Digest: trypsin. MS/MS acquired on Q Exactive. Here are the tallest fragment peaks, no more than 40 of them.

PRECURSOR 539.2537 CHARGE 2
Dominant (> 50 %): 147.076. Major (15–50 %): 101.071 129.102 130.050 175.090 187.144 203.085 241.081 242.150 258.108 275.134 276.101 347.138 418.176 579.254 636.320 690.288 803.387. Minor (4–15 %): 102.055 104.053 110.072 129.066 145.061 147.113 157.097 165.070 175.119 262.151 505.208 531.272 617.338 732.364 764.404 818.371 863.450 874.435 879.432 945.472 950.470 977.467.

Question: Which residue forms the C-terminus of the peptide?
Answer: Q, that is, glutamine.

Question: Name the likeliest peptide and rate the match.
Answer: M[Oxidation]QAASGQLQQ - almost certain

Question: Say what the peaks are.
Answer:
y1+	147.076
y2+	275.134
b2+	276.101
b3+	347.138
b4+	418.176
b5+	505.208
b7+	690.288
y1-H2O+	129.066
y1-NH3+	130.050
y2-NH3+	258.108
int(SG)	145.061
int(QL)	242.150
imm(Q)	101.071
imm(M)	104.053